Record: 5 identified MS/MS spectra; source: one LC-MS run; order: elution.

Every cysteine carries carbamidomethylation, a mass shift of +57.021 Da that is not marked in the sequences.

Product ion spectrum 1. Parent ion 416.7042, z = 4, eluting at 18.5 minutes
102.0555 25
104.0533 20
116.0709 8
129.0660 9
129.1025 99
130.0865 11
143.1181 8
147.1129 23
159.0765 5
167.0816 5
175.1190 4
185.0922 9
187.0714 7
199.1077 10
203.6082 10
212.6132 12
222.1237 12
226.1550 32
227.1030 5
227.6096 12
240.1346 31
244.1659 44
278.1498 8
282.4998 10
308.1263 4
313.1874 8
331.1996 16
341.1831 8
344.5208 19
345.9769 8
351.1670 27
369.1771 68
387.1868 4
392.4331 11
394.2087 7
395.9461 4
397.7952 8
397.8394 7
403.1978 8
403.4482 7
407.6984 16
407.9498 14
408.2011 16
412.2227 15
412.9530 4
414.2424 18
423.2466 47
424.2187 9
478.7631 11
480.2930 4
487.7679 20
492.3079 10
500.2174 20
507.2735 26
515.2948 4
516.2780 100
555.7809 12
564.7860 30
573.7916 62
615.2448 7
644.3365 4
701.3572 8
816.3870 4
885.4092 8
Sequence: EKEMN[Deamidated]GETREKSPK
Match confidence: 99%
Mods: deamidation on N5
Calculated mass: 1662.7883 Da
Precursor mass error: -0.4 ppm
Protein: Nucleolar RNA helicase 2 (DDX21, Q9NR30)
Organism: Homo sapiens
Neutral mass: 1662.788 Da
Assigned peaks:
102.0555 25 a1
104.0533 20 M immonium
116.0709 8 unknown
129.0660 9 unknown
129.1025 99 y1-H2O
130.0865 11 y1-NH3
143.1181 8 unknown
147.1129 23 y1
159.0765 5 internal-GE-CO
167.0816 5 unknown
175.1190 4 unknown
185.0922 9 b3-H2O++
187.0714 7 internal-GE
199.1077 10 unknown
203.6082 10 unknown
212.6132 12 unknown
222.1237 12 unknown
226.1550 32 y2-H2O
227.1030 5 unknown
227.6096 12 unknown
240.1346 31 b2-H2O
244.1659 44 y2
278.1498 8 unknown
282.4998 10 y7+++
308.1263 4 b5-H2O++
313.1874 8 y3-H2O
331.1996 16 y3
341.1831 8 unknown
344.5208 19 y9+++
345.9769 8 unknown
351.1670 27 unknown
369.1771 68 b3-H2O
387.1868 4 b3
392.4331 11 unknown
394.2087 7 unknown
395.9461 4 unknown
397.7952 8 unknown
397.8394 7 unknown
403.1978 8 unknown
403.4482 7 unknown
407.6984 16 unknown
407.9498 14 unknown
408.2011 16 unknown
412.2227 15 unknown
412.9530 4 unknown
414.2424 18 y7-H2O++
423.2466 47 y7++
424.2187 9 unknown
478.7631 11 y8-H2O++
480.2930 4 unknown
487.7679 20 y8++
492.3079 10 unknown
500.2174 20 b4-H2O
507.2735 26 y9-H2O++
515.2948 4 internal-TREK
516.2780 100 y9++
555.7809 12 unknown
564.7860 30 y10-H2O++
573.7916 62 y10++
615.2448 7 b5-H2O
644.3365 4 unknown
701.3572 8 unknown
816.3870 4 unknown
885.4092 8 unknown

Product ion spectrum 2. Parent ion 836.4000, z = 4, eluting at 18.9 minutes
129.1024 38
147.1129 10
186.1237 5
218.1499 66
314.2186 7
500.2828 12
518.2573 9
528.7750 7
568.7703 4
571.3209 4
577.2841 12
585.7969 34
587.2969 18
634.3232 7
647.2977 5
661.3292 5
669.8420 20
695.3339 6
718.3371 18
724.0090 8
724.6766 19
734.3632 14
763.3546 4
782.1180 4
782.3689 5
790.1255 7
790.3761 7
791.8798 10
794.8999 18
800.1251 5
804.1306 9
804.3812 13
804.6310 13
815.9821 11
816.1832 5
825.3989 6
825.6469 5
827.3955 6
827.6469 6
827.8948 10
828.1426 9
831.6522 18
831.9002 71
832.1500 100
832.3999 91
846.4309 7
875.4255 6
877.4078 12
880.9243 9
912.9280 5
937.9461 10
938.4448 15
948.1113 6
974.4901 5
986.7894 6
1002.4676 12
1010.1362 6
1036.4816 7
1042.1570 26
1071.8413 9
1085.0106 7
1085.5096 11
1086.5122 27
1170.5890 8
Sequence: KGKADAGKEGNNPAENGDAKTDQAQKAEGAGDAK with an M+1 precursor
Match confidence: 90%
Mods: none
Calculated mass: 3340.5880 Da
Protein: Non-histone chromosomal protein HMG-17 (HMGN2, P05204)
Organism: Homo sapiens
Neutral mass: 3341.571 Da (M+1 peak)
Assigned peaks:
129.1024 38 y1-H2O
147.1129 10 y1
186.1237 5 b2
218.1499 66 y2
314.2186 7 b3
500.2828 12 b5
518.2573 9 y6
528.7750 7 b11++
568.7703 4 unknown
571.3209 4 b6
577.2841 12 b12-NH3++
585.7969 34 b12++
587.2969 18 y12++
634.3232 7 b13++
647.2977 5 y7
661.3292 5 b14-NH3++
669.8420 20 b14++
695.3339 6 y14++
718.3371 18 y8
724.0090 8 unknown
724.6766 19 y22+++
734.3632 14 b15++
763.3546 4 unknown
782.1180 4 unknown
782.3689 5 unknown
790.1255 7 unknown
790.3761 7 unknown
791.8798 10 unknown
794.8999 18 y16++
800.1251 5 unknown
804.1306 9 y33++++
804.3812 13 y33++++ isotope
804.6310 13 y33++++ 2nd isotope
815.9821 11 unknown
816.1832 5 unknown
825.3989 6 unknown
825.6469 5 unknown
827.3955 6 unknown
827.6469 6 unknown
827.8948 10 unknown
828.1426 9 unknown
831.6522 18 parent-H2O++++
831.9002 71 parent-NH3++++
832.1500 100 parent-NH3++++ isotope
832.3999 91 parent-NH3++++ 2nd isotope
846.4309 7 y9
875.4255 6 b26+++
877.4078 12 b18++
880.9243 9 y18++
912.9280 5 b19++
937.9461 10 y19++
938.4448 15 y19++ isotope
948.1113 6 y29+++
974.4901 5 y10
986.7894 6 unknown
1002.4676 12 y20++
1010.1362 6 y31+++
1036.4816 7 unknown
1042.1570 26 b32+++
1071.8413 9 y33+++
1085.0106 7 b22++
1085.5096 11 b22++ isotope
1086.5122 27 y22++
1170.5890 8 b12

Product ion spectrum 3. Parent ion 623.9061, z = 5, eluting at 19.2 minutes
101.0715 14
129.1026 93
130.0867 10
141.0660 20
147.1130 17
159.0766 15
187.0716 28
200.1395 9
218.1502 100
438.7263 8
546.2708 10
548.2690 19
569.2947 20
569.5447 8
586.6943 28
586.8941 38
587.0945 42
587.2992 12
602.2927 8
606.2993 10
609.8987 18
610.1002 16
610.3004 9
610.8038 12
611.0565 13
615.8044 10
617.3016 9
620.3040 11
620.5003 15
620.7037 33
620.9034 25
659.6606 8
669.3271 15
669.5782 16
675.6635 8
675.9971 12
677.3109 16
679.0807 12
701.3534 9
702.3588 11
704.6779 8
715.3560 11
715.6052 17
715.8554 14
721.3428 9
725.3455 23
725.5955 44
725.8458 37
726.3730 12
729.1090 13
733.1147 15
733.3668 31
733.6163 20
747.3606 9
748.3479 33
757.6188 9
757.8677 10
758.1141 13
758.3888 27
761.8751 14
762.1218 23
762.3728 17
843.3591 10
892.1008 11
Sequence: ADAGKDGNNPAKNRDASTLQSQKAEGTGDAK
Match confidence: 90%
Mods: none
Calculated mass: 3114.4926 Da
Precursor mass error: +0.5 ppm
Protein: High mobility group nucleosome-binding domain-containing protein 4 (HMGN4, O00479)
Organism: Homo sapiens
Neutral mass: 3114.494 Da
Assigned peaks:
101.0715 14 Q immonium
129.1026 93 y1-H2O
130.0867 10 y1-NH3
141.0660 20 unknown
147.1130 17 y1
159.0766 15 a2
187.0716 28 b2
200.1395 9 y2-H2O
218.1502 100 y2
438.7263 8 y9++
546.2708 10 y11++
548.2690 19 y6
569.2947 20 unknown
569.5447 8 unknown
586.6943 28 y29^5
586.8941 38 y29^5 isotope
587.0945 42 y29^5 2nd isotope
587.2992 12 y29^5 3rd isotope
602.2927 8 unknown
606.2993 10 unknown
609.8987 18 unknown
610.1002 16 unknown
610.3004 9 y12++
610.8038 12 y12++ isotope
611.0565 13 unknown
615.8044 10 unknown
617.3016 9 unknown
620.3040 11 parent-H2O^5
620.5003 15 parent-NH3^5
620.7037 33 parent-NH3^5 isotope
620.9034 25 parent-NH3^5 2nd isotope
659.6606 8 y19+++
669.3271 15 unknown
669.5782 16 unknown
675.6635 8 b20+++
675.9971 12 b20+++ isotope
677.3109 16 y7
679.0807 12 unknown
701.3534 9 unknown
702.3588 11 y20+++
704.6779 8 b21+++
715.3560 11 unknown
715.6052 17 unknown
715.8554 14 unknown
721.3428 9 unknown
725.3455 23 unknown
725.5955 44 unknown
725.8458 37 unknown
726.3730 12 unknown
729.1090 13 unknown
733.1147 15 unknown
733.3668 31 unknown
733.6163 20 unknown
747.3606 9 b22+++
748.3479 33 y8
757.6188 9 unknown
757.8677 10 unknown
758.1141 13 unknown
758.3888 27 y22+++
761.8751 14 unknown
762.1218 23 unknown
762.3728 17 unknown
843.3591 10 b9
892.1008 11 unknown

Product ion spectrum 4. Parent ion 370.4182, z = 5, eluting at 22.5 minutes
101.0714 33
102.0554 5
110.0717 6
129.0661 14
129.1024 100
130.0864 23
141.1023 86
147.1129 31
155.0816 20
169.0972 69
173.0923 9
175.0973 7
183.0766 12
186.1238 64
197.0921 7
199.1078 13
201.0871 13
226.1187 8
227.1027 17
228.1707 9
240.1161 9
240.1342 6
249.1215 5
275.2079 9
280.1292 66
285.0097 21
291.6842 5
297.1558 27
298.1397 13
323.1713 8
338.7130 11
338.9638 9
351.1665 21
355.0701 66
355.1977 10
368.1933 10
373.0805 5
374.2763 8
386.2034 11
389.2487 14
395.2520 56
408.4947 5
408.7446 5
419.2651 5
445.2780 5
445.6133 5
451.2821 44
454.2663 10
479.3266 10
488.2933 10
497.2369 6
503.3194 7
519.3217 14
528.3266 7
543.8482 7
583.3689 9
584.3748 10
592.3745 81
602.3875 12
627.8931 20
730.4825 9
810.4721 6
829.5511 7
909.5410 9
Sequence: EAPAQPAPEKVKVEVKK
Match confidence: 99%
Mods: none
Calculated mass: 1847.0516 Da
Precursor mass error: +1.6 ppm
Protein: Splicing factor 3A subunit 2 (SF3A2, Q15428)
Organism: Homo sapiens
Neutral mass: 1847.055 Da
Assigned peaks:
101.0714 33 Q immonium
102.0554 5 a1
110.0717 6 unknown
129.0661 14 unknown
129.1024 100 y1-H2O
130.0864 23 y1-NH3
141.1023 86 unknown
147.1129 31 y1
155.0816 20 unknown
169.0972 69 unknown
173.0923 9 a2
175.0973 7 unknown
183.0766 12 b2-H2O
186.1238 64 unknown
197.0921 7 unknown
199.1078 13 unknown
201.0871 13 b2
226.1187 8 unknown
227.1027 17 unknown
228.1707 9 unknown
240.1161 9 unknown
240.1342 6 internal-APA
249.1215 5 unknown
275.2079 9 y2
280.1292 66 b3-H2O
285.0097 21 unknown
291.6842 5 unknown
297.1558 27 internal-PAQ
298.1397 13 b3
323.1713 8 unknown
338.7130 11 unknown
338.9638 9 unknown
351.1665 21 b4-H2O
355.0701 66 unknown
355.1977 10 internal-PEK
368.1933 10 internal-APAQ
373.0805 5 unknown
374.2763 8 y3
386.2034 11 unknown
389.2487 14 unknown
395.2520 56 y10+++
408.4947 5 unknown
408.7446 5 unknown
419.2651 5 unknown
445.2780 5 unknown
445.6133 5 unknown
451.2821 44 y12+++
454.2663 10 internal-PEKV
479.3266 10 y8++
488.2933 10 unknown
497.2369 6 b5
503.3194 7 y4
519.3217 14 unknown
528.3266 7 unknown
543.8482 7 y9++
583.3689 9 y10-H2O++
584.3748 10 y5-H2O
592.3745 81 y10++
602.3875 12 y5
627.8931 20 y11++
730.4825 9 y6
810.4721 6 unknown
829.5511 7 y7
909.5410 9 unknown

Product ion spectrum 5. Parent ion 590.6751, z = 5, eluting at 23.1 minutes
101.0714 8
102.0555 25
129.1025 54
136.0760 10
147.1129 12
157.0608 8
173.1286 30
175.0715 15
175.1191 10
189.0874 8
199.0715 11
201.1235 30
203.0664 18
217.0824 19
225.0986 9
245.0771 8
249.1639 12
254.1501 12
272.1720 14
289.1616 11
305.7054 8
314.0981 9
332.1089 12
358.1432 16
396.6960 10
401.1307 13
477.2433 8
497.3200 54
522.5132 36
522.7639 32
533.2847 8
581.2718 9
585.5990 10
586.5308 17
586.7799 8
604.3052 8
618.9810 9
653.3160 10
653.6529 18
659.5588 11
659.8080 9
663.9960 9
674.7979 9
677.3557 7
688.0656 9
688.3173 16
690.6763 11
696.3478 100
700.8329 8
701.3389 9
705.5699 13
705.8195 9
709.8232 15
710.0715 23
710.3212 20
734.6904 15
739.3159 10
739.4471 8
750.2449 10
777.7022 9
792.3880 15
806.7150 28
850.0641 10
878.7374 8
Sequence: ISDSESEDPPRHQASDSENEELPKPR
Match confidence: 99%
Mods: none
Calculated mass: 2948.3384 Da
Precursor mass error: +0.2 ppm
Protein: Protein IWS1 homolog (IWS1, Q96ST2)
Organism: Homo sapiens
Neutral mass: 2948.339 Da
Assigned peaks:
101.0714 8 Q immonium
102.0555 25 E immonium
129.1025 54 unknown
136.0760 10 unknown
147.1129 12 unknown
157.0608 8 unknown
173.1286 30 a2
175.0715 15 unknown
175.1191 10 y1
189.0874 8 unknown
199.0715 11 unknown
201.1235 30 b2
203.0664 18 unknown
217.0824 19 unknown
225.0986 9 unknown
245.0771 8 unknown
249.1639 12 y4++
254.1501 12 unknown
272.1720 14 y2
289.1616 11 unknown
305.7054 8 y5++
314.0981 9 internal-DSE-H2O
332.1089 12 internal-DSE
358.1432 16 unknown
396.6960 10 unknown
401.1307 13 unknown
477.2433 8 unknown
497.3200 54 y4
522.5132 36 unknown
522.7639 32 unknown
533.2847 8 unknown
581.2718 9 unknown
585.5990 10 unknown
586.5308 17 unknown
586.7799 8 unknown
604.3052 8 unknown
618.9810 9 unknown
653.3160 10 unknown
653.6529 18 unknown
659.5588 11 unknown
659.8080 9 unknown
663.9960 9 y17+++
674.7979 9 unknown
677.3557 7 unknown
688.0656 9 unknown
688.3173 16 unknown
690.6763 11 unknown
696.3478 100 y18+++
700.8329 8 y12++
701.3389 9 y12++ isotope
705.5699 13 unknown
705.8195 9 unknown
709.8232 15 unknown
710.0715 23 unknown
710.3212 20 unknown
734.6904 15 y19+++
739.3159 10 unknown
739.4471 8 y6
750.2449 10 unknown
777.7022 9 y20+++
792.3880 15 unknown
806.7150 28 y21+++
850.0641 10 unknown
878.7374 8 y23+++

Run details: The sample analysed here came from Homo sapiens. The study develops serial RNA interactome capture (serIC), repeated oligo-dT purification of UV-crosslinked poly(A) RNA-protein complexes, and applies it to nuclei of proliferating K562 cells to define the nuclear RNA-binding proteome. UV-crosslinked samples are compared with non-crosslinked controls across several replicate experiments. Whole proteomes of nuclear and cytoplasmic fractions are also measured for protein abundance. Sample conditions: strain: K562; material: nuclear fraction; extract: total protein; method: nanoLC-MS/MS Q Exactive Plus, data-dependent. The proteins underwent trypsin digestion. Fragmentation mode: HCD.